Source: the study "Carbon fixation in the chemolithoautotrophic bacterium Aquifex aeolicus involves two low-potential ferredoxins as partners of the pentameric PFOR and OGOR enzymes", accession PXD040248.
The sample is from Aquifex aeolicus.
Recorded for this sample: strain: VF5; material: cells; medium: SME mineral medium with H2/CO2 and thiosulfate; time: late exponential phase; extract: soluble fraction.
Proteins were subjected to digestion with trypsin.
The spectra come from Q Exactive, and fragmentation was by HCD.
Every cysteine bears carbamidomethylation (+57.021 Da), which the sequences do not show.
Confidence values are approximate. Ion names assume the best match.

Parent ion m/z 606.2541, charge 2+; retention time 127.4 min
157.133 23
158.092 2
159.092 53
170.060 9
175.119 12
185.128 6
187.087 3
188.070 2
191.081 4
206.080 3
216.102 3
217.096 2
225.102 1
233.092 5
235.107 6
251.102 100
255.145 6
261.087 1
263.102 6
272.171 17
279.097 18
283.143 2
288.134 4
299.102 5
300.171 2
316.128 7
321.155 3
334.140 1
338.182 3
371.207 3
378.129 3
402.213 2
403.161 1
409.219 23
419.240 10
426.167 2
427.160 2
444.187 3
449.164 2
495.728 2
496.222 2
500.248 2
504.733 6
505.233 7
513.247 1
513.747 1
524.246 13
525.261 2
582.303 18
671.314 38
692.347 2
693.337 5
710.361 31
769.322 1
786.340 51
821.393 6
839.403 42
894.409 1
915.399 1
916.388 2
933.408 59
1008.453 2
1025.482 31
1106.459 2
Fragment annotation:
mz,ion
158.092,y1-NH3
175.119,y1
235.107,int(AY)
251.102,a2
261.087,b2-H2O
263.102,int(FD)
279.097,b2
321.155,y2-NH3
334.140,int(FDA)
338.182,y2
378.129,int(DFD)
409.219,y3
426.167,b3
449.164,int(DFDA)
524.246,y4
671.314,y5
786.340,y6
915.399,y7-H2O
916.388,y7-NH3
933.408,y7
Call: DYFDFDAYR
Reliability: 99%
Mods: none; Elemental formula: C57H70N12O18; Calculated mass: 1210.4931 Da; Error: +0.4 ppm; Matched intensity: 50%; Backbone bonds with an ion: 7 of 8; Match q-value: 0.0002; Organism: Aquifex aeolicus; Precursor neutral mass: 1210.494 Da
Apparently also in the isolation window: ALWEQYFPR (2+, m/z 605.31): b2 185.128, y2 272.171, b3 371.207, y3 419.240, b4 500.248, y4 582.303, y5 710.361, y6 839.403, y7 1025.482